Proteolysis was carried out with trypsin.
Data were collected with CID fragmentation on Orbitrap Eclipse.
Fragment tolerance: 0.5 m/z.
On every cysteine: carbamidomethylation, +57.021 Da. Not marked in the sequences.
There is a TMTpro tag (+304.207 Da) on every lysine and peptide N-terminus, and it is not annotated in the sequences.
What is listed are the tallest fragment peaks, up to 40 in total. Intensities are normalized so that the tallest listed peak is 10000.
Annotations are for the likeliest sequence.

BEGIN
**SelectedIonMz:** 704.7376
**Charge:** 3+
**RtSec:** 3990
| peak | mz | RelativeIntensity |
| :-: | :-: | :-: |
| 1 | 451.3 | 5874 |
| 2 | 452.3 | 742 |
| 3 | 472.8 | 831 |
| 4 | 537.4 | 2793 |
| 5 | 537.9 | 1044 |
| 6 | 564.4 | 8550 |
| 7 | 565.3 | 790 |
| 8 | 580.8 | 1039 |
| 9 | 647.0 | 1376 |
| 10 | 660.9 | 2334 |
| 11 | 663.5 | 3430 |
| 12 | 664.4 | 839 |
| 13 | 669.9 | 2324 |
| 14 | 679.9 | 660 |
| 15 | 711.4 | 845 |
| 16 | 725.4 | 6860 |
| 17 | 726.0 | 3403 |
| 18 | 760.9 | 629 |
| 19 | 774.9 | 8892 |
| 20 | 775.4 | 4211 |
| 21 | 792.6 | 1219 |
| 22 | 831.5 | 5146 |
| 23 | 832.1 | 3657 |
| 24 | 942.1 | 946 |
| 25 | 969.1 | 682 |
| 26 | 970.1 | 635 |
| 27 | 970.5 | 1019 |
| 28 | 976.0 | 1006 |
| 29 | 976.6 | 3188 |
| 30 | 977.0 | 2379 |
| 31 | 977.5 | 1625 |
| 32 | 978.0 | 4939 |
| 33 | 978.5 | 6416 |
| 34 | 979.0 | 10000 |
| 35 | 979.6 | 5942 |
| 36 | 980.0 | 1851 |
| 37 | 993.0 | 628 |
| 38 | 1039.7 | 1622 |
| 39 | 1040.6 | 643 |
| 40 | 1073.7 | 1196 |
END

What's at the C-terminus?
That is lysine (K).

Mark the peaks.
y1 (451.3), y2 (564.4), y3 (663.5), y4 (792.6), y6 (1039.7), b5(2+) (472.8), b6 (1073.7), b6(2+) (537.4), b7(2+) (580.8), b8(2+) (660.9), b9(2+) (725.4), b10(2+) (774.9), b11(2+) or b4 (831.5), y1 13C (452.3), y2 13C (565.3), y3 13C (664.4), y6 13C (1040.6)

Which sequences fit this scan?
RQELLESCEVLK - high

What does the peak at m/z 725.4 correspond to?
mz=725.4; ion=b9(2+); description=the first 9 residues (RQELLESCE), charge 2+

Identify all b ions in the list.
b5, b6, b7, b8, b9 and b10.